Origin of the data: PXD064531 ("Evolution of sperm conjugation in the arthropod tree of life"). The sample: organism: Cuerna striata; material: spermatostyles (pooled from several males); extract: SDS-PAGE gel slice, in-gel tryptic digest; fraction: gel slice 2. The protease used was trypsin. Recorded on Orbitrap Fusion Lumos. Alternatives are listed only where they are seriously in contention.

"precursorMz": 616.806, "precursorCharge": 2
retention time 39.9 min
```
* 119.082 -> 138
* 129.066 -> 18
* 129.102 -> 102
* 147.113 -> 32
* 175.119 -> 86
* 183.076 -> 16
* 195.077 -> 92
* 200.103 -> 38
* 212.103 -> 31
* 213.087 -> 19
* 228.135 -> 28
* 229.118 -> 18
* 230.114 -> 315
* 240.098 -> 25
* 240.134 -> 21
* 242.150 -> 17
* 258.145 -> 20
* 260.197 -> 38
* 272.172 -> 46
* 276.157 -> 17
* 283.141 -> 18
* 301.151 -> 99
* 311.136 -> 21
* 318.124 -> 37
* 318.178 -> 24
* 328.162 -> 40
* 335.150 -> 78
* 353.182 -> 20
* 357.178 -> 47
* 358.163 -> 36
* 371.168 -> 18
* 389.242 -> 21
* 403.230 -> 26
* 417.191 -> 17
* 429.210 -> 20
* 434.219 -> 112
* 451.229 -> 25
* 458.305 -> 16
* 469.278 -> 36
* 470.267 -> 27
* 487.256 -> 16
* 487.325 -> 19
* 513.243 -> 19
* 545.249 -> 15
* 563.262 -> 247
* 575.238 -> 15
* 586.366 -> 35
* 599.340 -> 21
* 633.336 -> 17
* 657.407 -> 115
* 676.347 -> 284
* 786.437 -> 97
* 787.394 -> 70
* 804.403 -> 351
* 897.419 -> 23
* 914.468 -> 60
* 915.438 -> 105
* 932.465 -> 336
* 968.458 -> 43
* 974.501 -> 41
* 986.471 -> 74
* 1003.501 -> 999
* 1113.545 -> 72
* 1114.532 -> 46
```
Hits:
- TQAQQIEVC(cam)R (prob. 99%)
Molecular formula: C49H85N17O18S
Intensity explained: 70%
Bond coverage: 8 of 9
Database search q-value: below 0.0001
From protein: Malic enzyme N-terminal domain-containing protein (g.38904, A0A1B6H4G2)
Residues the ladder does not order: T1-Q2
Peak annotations:
```
* 119.082 -> 138 "unknown"
* 129.066 -> 18 "unknown"
* 129.102 -> 102 "unknown"
* 147.113 -> 32 "unknown"
* 175.119 -> 86 "y1"
* 183.076 -> 16 "unknown"
* 195.077 -> 92 "unknown"
* 200.103 -> 38 "int QA"
* 212.103 -> 31 "b2-H2O"
* 213.087 -> 19 "b2-NH3"
* 228.135 -> 28 "unknown"
* 229.118 -> 18 "int EV"
* 230.114 -> 315 "b2"
* 240.098 -> 25 "unknown"
* 240.134 -> 21 "unknown"
* 242.150 -> 17 "int QI"
* 258.145 -> 20 "unknown"
* 260.197 -> 38 "unknown"
* 272.172 -> 46 "unknown"
* 276.157 -> 17 "unknown"
* 283.141 -> 18 "b3-H2O"
* 301.151 -> 99 "b3"
* 311.136 -> 21 "unknown"
* 318.124 -> 37 "y2-NH3"
* 318.178 -> 24 "unknown"
* 328.162 -> 40 "int QAQ"
* 335.150 -> 78 "y2"
* 353.182 -> 20 "unknown"
* 357.178 -> 47 "unknown"
* 358.163 -> 36 "unknown"
* 371.168 -> 18 "unknown"
* 389.242 -> 21 "unknown"
* 403.230 -> 26 "unknown"
* 417.191 -> 17 "y3-NH3"
* 429.210 -> 20 "b4"
* 434.219 -> 112 "y3"
* 451.229 -> 25 "unknown"
* 458.305 -> 16 "unknown"
* 469.278 -> 36 "unknown"
* 470.267 -> 27 "unknown"
* 487.256 -> 16 "unknown"
* 487.325 -> 19 "unknown"
* 513.243 -> 19 "unknown"
* 545.249 -> 15 "y4-H2O"
* 563.262 -> 247 "y4"
* 575.238 -> 15 "unknown"
* 586.366 -> 35 "unknown"
* 599.340 -> 21 "unknown"
* 633.336 -> 17 "unknown"
* 657.407 -> 115 "unknown"
* 676.347 -> 284 "y5"
* 786.437 -> 97 "unknown"
* 787.394 -> 70 "unknown"
* 804.403 -> 351 "y6"
* 897.419 -> 23 "unknown"
* 914.468 -> 60 "unknown"
* 915.438 -> 105 "y7-NH3"
* 932.465 -> 336 "y7"
* 968.458 -> 43 "unknown"
* 974.501 -> 41 "unknown"
* 986.471 -> 74 "y8-NH3"
* 1003.501 -> 999 "y8"
* 1113.545 -> 72 "y9-H2O"
* 1114.532 -> 46 "y9-NH3"
```